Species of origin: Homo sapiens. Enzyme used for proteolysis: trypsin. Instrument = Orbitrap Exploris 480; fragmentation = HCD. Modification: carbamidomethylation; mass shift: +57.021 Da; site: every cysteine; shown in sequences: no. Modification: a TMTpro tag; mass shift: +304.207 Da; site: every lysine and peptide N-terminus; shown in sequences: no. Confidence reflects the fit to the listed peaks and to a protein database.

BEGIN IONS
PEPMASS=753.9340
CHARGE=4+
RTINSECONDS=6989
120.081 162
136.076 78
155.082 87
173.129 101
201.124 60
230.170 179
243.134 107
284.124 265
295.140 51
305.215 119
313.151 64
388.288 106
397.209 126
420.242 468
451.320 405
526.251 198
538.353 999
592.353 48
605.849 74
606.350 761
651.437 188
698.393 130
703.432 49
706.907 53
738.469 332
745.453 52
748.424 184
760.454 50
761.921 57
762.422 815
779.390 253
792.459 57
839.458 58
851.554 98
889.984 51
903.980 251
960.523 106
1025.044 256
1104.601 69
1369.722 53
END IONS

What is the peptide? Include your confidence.
1) DPFDKPSQPGELEILSISK: 0.99

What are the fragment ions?
451.320 is y1; 538.353 is y2; 651.437 is y3; 738.469 is y4; 851.554 is y5; 420.242 is b1; 779.390 is b4; 606.350 is b5^2; 698.393 is b7^2; 762.422 is b8^2; 839.458 is b10^2; 903.980 is b11^2; 960.523 is b12^2; 1025.044 is b13^2; 155.082 is internal PG; 173.129 is internal LS-28; 201.124 is internal LS; 243.134 is internal EL; 284.124 is internal PGE; 295.140 is internal PSQ-18; 313.151 is internal PSQ; 397.209 is internal PGEL; 526.251 is internal PGELE; 745.453 is internal KPSQ; 792.459 is internal PFDK; 120.081 is Imm-F; 305.215 is cleaved tag